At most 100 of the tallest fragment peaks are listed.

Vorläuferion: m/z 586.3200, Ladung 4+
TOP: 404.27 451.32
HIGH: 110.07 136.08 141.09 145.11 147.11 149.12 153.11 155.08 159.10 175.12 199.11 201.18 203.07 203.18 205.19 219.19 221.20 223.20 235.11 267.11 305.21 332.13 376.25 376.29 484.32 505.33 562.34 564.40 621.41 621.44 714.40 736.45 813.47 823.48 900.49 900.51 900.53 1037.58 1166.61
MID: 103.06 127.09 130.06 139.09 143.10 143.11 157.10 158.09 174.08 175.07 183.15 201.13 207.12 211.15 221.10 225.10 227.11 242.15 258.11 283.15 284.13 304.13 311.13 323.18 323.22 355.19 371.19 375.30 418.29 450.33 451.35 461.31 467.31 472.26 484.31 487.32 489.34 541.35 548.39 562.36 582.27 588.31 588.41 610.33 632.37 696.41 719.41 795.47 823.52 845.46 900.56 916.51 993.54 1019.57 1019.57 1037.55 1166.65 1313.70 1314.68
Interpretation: [+304.2054]-VTGPEGALFEHSVETPLVR
Confidence: near certain, 99%
Modified residues: an iTRAQ 8-plex tag on the N-terminus; Calculated monoisotopic mass: 2341.2585 Da; Error: -3.2 ppm; Explained intensity: 31%; Bonds covered: 13 of 18; Protein: Gamma-sarcoglycan (SGCG, A0ABI7Y044); Position in protein: 234-252; Taxon: Felis catus; Precursor neutral mass: 2341.251 Da; Residues whose order the peaks leave open: P4-G6, E14-T15, P16-V18
Fragment matches: Imm-H 110.07; y1-NH3+ 158.09; y1+ 175.12; int GPE 284.13; cleaved tag 305.21; int EGAL 371.19; a1+ 376.29; b1+ 404.27; y4+ 484.32; b2-H2O+ 487.32; b2+ 505.33; b3+ 562.34; y6-H2O+ 696.41; y6+ 714.40; y7-H2O+ 795.47; y7+ 813.47; b6+ 845.46; y8+ 900.51; b7+ 916.51; y9-H2O+ 1019.57; y9+ 1037.58; y10+ 1166.61; y11+ 1313.70

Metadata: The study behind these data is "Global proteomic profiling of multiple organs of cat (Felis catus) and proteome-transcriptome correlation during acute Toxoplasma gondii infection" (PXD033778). Source species: Felis catus. The sample: time: 7 days post-infection. Protein digestion was performed with trypsin. Measured on TripleTOF 5600.